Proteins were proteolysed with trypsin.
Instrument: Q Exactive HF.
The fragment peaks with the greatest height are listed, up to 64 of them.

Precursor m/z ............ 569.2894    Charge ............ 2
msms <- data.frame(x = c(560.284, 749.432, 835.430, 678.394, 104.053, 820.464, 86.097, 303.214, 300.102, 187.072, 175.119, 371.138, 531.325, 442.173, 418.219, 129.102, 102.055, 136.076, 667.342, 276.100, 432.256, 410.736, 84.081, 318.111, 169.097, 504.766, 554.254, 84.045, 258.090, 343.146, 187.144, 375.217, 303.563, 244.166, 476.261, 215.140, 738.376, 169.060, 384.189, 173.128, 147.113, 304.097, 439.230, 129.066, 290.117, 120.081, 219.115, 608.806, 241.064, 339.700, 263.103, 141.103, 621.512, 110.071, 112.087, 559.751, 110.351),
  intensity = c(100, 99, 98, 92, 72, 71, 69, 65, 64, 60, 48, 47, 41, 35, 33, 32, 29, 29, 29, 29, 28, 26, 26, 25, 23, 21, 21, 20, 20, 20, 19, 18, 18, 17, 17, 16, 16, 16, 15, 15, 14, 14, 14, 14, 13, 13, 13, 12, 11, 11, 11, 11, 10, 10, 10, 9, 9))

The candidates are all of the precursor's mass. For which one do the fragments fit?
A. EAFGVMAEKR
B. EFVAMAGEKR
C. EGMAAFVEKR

Chosen: C (EGMAAFVEKR). Count of matched b and y ions: 4 for A, 4 for B and 14 for C.

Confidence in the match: firm, 99%
Peak identities:
- precursor-H2O^2, 560.284
- y6, 749.432
- y5, 678.394
- M immonium, 104.053
- y7, 820.464
- y2, 303.214
- b3-H2O, 300.102
- b2, 187.072
- y1, 175.119
- b4-H2O, 371.138
- y4, 531.325
- b5-H2O, 442.173
- a1, 102.055
- y3, 432.256
- y7^2, 410.736
- K-NH3 immonium, 84.081
- b3, 318.111
- y9^2, 504.766
- E-H2O immonium, 84.045
- y6^2, 375.217
- y8^2, 476.261
- b2-H2O, 169.060
- a3, 290.117
- F immonium, 120.081
- int. AF, 219.115
- y5^2, 339.700
- R-NH3 immonium, 112.087